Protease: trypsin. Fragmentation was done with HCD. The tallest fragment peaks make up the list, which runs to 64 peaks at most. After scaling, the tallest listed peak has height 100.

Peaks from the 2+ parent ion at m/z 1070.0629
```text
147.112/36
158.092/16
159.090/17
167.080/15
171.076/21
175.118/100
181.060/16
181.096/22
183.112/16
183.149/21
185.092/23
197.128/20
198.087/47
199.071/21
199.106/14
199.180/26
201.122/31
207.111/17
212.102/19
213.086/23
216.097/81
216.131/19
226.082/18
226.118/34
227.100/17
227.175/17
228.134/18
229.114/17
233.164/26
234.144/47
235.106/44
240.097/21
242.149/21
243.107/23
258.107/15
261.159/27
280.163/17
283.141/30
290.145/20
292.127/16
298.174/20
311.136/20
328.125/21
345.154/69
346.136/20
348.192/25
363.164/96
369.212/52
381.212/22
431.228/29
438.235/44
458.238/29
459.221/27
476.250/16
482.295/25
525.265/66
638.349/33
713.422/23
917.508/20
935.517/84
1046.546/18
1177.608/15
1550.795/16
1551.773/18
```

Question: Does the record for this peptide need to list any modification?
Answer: Negative.

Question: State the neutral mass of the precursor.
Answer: A neutral mass of 2138.111 Da follows from (m/z − 1.00728) × 2.

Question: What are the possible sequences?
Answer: QSFLLSGTQNQPSLLSGFSK, 99%

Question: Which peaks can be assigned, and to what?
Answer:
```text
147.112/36 y1
158.092/16 unassigned
159.090/17 unassigned
167.080/15 int(PS-H2O)
171.076/21 unassigned
175.118/100 unassigned
181.060/16 unassigned
181.096/22 unassigned
183.112/16 int(LS-H2O)
183.149/21 unassigned
185.092/23 int(PS)
197.128/20 unassigned
198.087/47 b2-H2O
199.071/21 b2-NH3
199.106/14 unassigned
199.180/26 int(LL-CO)
201.122/31 int(LS)
207.111/17 int(SF-CO)
212.102/19 unassigned
213.086/23 unassigned
216.097/81 b2
216.131/19 y2-H2O
226.082/18 unassigned
226.118/34 int(QP)
227.100/17 unassigned
227.175/17 int(LL)
228.134/18 unassigned
229.114/17 unassigned
233.164/26 int(FL-CO)
234.144/47 y2
235.106/44 int(SF)
240.097/21 unassigned
242.149/21 unassigned
243.107/23 int(QN)
258.107/15 unassigned
261.159/27 int(FL)
280.163/17 int(PSL-H2O)
283.141/30 unassigned
290.145/20 unassigned
292.127/16 int(SGF)
298.174/20 int(PSL)
311.136/20 unassigned
328.125/21 unassigned
345.154/69 b3-H2O
346.136/20 b3-NH3
348.192/25 int(SFL)
363.164/96 b3
369.212/52 unassigned
381.212/22 y3
431.228/29 unassigned
438.235/44 y4
458.238/29 b4-H2O
459.221/27 b4-NH3
476.250/16 b4
482.295/25 unassigned
525.265/66 y5
638.349/33 y6
713.422/23 unassigned
917.508/20 y9-H2O
935.517/84 y9
1046.546/18 y10-NH3
1177.608/15 y11
1550.795/16 unassigned
1551.773/18 unassigned
```

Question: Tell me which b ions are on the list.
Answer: b2, b3 and b4.